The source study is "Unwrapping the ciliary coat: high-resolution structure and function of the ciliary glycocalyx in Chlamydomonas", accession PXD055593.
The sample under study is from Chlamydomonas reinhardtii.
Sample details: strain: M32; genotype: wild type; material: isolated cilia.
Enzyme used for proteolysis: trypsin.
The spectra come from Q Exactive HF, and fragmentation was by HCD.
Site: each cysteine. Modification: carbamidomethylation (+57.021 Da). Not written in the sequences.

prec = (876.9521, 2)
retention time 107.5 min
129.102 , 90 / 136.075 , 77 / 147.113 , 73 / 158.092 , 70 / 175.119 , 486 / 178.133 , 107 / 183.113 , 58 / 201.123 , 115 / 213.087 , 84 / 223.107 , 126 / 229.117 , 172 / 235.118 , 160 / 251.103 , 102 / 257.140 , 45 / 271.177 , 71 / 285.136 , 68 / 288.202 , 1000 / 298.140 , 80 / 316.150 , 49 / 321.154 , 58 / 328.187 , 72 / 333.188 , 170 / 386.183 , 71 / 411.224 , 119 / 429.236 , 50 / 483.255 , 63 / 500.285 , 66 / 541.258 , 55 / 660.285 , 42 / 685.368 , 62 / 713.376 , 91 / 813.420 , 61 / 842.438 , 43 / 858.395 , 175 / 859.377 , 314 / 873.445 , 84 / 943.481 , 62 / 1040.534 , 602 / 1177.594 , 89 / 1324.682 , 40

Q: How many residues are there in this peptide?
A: Peptide length = 15 residues.

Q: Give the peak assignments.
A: 288.202 y2, 1040.534 y9, 175.119 y1, 229.117 b2, 235.118 HP internal, 411.224 b4-H2O, 201.123 a2, 1177.594 y10, 213.087 PD internal, 298.140 DVT-H2O internal, 328.187 b3, 271.177 y2-NH3, 386.183 TFH internal, 158.092 y1-NH3, 285.136 FH internal, 500.285 y4, 483.255 y4-NH3, 943.481 y8, 541.258 PTEVN internal, 429.236 b4, 316.150 DVT internal, 257.140 FH-CO internal, 842.438 y7, 1324.682 y11

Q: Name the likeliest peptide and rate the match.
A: LDVTFHPTEVNPDIR
Estimated confidence: 99%

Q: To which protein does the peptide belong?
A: Uncharacterized protein (CHLRE_01g025400v5, A0A2K3E6E5), residues 4380 to 4394.

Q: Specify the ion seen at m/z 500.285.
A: The signal at m/z 500.285 corresponds to y4, namely the last 4 residues (PDIR), charge 1+.

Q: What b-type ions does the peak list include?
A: b2, b3 and b4.